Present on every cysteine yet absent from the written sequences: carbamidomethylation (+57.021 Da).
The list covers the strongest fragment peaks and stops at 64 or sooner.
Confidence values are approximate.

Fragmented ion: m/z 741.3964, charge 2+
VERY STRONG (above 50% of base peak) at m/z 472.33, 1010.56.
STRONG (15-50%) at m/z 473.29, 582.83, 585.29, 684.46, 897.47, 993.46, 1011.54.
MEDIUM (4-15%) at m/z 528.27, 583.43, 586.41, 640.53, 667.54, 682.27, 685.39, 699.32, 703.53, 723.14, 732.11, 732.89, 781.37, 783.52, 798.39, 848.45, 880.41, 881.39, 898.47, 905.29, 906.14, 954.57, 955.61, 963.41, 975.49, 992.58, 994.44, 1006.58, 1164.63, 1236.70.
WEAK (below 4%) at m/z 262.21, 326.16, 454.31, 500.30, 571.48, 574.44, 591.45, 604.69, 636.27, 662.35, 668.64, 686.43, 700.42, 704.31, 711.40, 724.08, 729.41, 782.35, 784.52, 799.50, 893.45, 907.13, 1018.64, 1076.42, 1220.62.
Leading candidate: SDDPLGNVVIPLDK
Confidence in the match: very strong, 99%
Bonds covered: 7 of 13
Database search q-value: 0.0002
Explained peaks:
  262.21 y2
  454.31 y4-H2O
  472.33 y4
  473.29 y4 13C
  500.30 a5
  528.27 b5
  582.83 y11^2
  585.29 b6 or y5
  640.53 y12^2
  682.27 b7-NH3
  684.46 y6
  685.39 y6 13C
  699.32 b7
  700.42 b7 13C
  781.37 b8-NH3
  782.35 b8-NH3 13C
  783.52 y7
  784.52 y7 13C
  798.39 b8
  799.50 b8 13C
  880.41 b9-NH3
  881.39 b9-NH3 13C
  897.47 b9 or y8
  954.57 y9
  955.61 y9 13C
  992.58 b10-H2O
  993.46 b10-NH3
  994.44 b10-NH3 13C
  1010.56 b10
  1011.54 b10 13C
  1164.63 y11
  1220.62 b12

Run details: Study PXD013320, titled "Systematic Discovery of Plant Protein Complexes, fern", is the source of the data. The sample comes from Ceratopteris richardii. Conditions of this sample: run type: fraction series; material: frond extract; extract: native extract, size exclusion chromatography. The proteins were cleaved with trypsin. Data acquired on Orbitrap Fusion. Fragment tolerance: 0.5 m/z.